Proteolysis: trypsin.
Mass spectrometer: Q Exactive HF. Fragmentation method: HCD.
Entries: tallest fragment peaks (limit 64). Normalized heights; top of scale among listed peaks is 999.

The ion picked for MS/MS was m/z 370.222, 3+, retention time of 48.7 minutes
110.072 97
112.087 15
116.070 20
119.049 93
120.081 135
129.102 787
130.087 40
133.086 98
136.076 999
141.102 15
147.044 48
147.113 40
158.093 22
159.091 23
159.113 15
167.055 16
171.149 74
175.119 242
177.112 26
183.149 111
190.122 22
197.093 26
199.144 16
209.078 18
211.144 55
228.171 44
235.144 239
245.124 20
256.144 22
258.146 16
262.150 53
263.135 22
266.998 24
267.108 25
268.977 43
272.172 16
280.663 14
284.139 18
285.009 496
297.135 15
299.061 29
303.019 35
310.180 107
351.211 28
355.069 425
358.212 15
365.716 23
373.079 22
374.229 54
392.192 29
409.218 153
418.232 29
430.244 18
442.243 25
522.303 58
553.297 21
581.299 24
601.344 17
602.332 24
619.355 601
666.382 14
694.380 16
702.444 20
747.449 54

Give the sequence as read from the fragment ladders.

Neutral mass 1107.644 Da (precursor m/z 370.222, 3+).

With water plus a proton (19.018) as the starting point, the y ladder from the C-terminus reads:
y1 175.119: +156.101 = R
y2 262.150: +87.031 = S
y3 409.218: +147.068 = F
y4 522.303: +113.085 = L/I
y5 619.355: +97.052 = P
y6 747.449: +128.094 = K
Going from the last y ion to the whole peptide (MH+): 361.20 = a gap that this step does not resolve

Together the steps give [361.20]KPLFSR, with each open stretch written as its mass. L = Leu or Ile.

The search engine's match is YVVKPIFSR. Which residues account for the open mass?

361.20 Da is YVV, whose residues add up to 361.200.
The whole peptide comes to 1107.644 Da, against 1107.644 measured.

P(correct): 0.99
Peak annotations:
175.119: y1
262.150: y2
409.218: y3
522.303: y4
619.355: y5
310.180: y5^2
747.449: y6
374.229: y6^2
158.093: y1-NH3
392.192: y3-NH3
601.344: y5-H2O
602.332: y5-NH3
365.716: y6-NH3^2
235.144: a2
171.149: internal VV-CO
183.149: internal PI-CO
199.144: internal VV
211.144: internal PI
228.171: internal VK
358.212: internal PIF
112.087: imm R-NH3
120.081: imm F
136.076: imm Y